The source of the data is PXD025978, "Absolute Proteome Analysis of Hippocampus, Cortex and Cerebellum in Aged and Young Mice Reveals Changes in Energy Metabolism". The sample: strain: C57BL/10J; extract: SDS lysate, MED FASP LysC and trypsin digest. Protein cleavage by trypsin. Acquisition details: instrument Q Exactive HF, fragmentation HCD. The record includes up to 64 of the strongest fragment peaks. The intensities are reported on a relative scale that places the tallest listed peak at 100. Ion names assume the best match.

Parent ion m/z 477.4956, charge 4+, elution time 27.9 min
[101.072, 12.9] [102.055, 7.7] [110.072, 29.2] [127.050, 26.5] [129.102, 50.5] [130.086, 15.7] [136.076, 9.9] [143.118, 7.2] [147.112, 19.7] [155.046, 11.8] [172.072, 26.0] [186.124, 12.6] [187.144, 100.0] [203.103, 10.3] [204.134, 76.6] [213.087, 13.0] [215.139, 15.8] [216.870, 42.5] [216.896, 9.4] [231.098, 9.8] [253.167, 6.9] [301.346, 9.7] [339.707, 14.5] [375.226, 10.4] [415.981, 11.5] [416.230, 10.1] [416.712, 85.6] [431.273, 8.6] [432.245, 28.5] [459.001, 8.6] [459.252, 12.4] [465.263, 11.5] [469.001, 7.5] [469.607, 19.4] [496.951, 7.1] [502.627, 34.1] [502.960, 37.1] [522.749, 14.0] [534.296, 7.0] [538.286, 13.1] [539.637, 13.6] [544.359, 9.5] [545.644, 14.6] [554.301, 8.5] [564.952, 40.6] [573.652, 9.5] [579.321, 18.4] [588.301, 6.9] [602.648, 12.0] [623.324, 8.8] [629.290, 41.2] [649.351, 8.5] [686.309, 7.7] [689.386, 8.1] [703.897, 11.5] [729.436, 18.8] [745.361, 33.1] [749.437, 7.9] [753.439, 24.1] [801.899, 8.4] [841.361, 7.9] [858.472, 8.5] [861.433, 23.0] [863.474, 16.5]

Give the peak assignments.
y1 147.112, y2 204.134, y7²⁺ 416.712, y9²⁺ 522.749, y15³⁺ 564.952, y16³⁺ 602.648, b2 215.139, b6²⁺ 339.707, b7 749.437, b7²⁺ 375.226, b8 863.474, b8²⁺ 432.245, b10²⁺ 538.286, y1-H2O 129.102, y1-NH3 130.086, y2-H2O 186.124, a2 187.144, int PD 213.087, immonium E 102.055, immonium H 110.072

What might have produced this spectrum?
1) TLLRHGANPDLRDEDGK (90%)

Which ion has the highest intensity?
The ion a2 accounts for m/z 187.144: the first 2 residues (TL), charge 1+, minus CO.

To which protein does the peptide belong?
E3 ubiquitin-protein ligase HECTD1 (Hectd1, Q69ZR2), residues 446 to 462.

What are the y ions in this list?
y1, y2, y7, y9, y15 and y16.